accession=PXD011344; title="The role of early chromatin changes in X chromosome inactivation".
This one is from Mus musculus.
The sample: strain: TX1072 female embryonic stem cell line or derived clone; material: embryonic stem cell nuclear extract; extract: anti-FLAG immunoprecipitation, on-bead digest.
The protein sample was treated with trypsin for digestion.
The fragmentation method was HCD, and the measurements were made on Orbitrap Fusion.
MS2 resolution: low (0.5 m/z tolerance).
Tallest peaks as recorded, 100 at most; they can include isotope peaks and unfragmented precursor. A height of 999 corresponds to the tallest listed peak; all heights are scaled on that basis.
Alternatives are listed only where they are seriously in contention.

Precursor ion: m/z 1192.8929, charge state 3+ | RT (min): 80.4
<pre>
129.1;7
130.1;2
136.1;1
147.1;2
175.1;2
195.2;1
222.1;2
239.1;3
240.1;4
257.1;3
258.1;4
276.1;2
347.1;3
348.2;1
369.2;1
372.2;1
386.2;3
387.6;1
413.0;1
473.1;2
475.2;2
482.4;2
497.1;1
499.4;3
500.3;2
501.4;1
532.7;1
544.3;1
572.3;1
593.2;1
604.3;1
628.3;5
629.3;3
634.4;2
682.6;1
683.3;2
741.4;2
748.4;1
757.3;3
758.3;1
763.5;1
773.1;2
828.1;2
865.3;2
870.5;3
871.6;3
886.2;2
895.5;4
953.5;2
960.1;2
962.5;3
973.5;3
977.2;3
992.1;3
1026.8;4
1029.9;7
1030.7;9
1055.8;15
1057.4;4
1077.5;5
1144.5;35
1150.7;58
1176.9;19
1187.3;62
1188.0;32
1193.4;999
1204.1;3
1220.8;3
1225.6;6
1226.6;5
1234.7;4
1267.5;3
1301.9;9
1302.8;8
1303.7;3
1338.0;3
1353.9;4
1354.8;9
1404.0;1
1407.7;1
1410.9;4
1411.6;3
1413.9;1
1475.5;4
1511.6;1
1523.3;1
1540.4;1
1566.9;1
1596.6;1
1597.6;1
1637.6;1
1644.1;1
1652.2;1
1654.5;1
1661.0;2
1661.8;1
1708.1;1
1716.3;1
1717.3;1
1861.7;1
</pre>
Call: KQELEEICHDLEARVEEEEERCQYLQAEK
P(correct): 99%
Lower-ranked matches: none in contention
Modifications: none; Calculated monoisotopic mass: 3575.6508 Da; Mass error: +1.7 ppm; Matched intensity: 15%; Backbone bonds with an ion: 16 of 28; Protein match: Myosin-9 (Myh9, Q8VDD5); Taxon: Mus musculus; Neutral mass: 3575.657 Da; Residues whose order the peaks leave open: K1-Q2, H9-D10, L11-E12, A13-E16, E20-L25
Peak assignments: y1 (147.1), y2 (276.1), y3 (347.1), y4 (475.2), y10 (1267.5), y10++ (634.4), y12++ (763.5), y13++ (828.1), y17++ (1055.8), y19++ (1176.9), y23++ (1410.9), y24++ (1475.5), y27++ (1661.0), b2 (257.1), b3 (386.2), b4 (499.4), b5 (628.3), b6 (757.3), b7 (870.5), b8 (973.5), b10 (1225.6), b26+++ (1077.5), b28+++ (1144.5), y2-H2O (258.1), b2-H2O (239.1), b2-NH3 (240.1), b3-NH3 (369.2), precursor-H2O+++ (1187.3), imm(Y) (136.1), b5 isotope (629.3), b6 isotope (758.3), b10 isotope (1226.6)